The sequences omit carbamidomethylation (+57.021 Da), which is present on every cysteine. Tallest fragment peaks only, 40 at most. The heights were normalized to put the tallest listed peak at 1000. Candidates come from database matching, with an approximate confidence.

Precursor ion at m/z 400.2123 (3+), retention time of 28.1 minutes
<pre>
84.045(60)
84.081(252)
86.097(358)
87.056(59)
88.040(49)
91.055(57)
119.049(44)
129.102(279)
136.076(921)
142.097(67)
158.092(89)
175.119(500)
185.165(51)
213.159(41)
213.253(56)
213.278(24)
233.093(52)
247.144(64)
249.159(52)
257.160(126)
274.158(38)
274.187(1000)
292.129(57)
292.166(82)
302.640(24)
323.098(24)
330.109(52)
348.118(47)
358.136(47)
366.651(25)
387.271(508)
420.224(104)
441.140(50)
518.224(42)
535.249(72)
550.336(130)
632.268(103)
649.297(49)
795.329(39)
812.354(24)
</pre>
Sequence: KYQDNYIVR
Probability: 0.99
Modified residues: none
Chemical formula: C54H83N15O16
Monoisotopic mass: 1197.6142 Da
Intensity explained: 84%
Species: Dreissena polymorpha
Ion assignments:
| m/z | ion |
|---|---|
| 274.187 | y2 |
| 136.076 | Imm-Y |
| 387.271 | y3 |
| 175.119 | y1 |
| 86.097 | Imm-L/I |
| 84.081 | Imm-K-NH3 |
| 550.336 | y4 |
| 257.160 | y2-NH3 |
| 420.224 | b3 |
| 632.268 | b5-NH3 |
| 158.092 | y1-NH3 |
| 292.166 | b2 |
| 535.249 | b4 |
| 84.045 | Imm-Q-NH3 |
| 87.056 | Imm-N |
| 292.129 | int. YQ |
| 185.165 | int. IV-CO |
| 649.297 | b5 |
| 88.040 | Imm-D |
| 358.136 | int. QDN |
| 518.224 | b4-NH3 |
| 213.159 | int. IV |
| 795.329 | b6-NH3 |
| 274.158 | b2-H2O |
| 812.354 | b6 |

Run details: Sample origin: Dreissena polymorpha. Proteogenomic study of zebra mussel hemolymph combining RNA-seq-derived protein databases with shotgun proteomics to discover immune proteins in hemocytes and plasma. Four hemolymph-derived protein samples were analysed. The digesting enzyme was trypsin. Spectra from Q Exactive.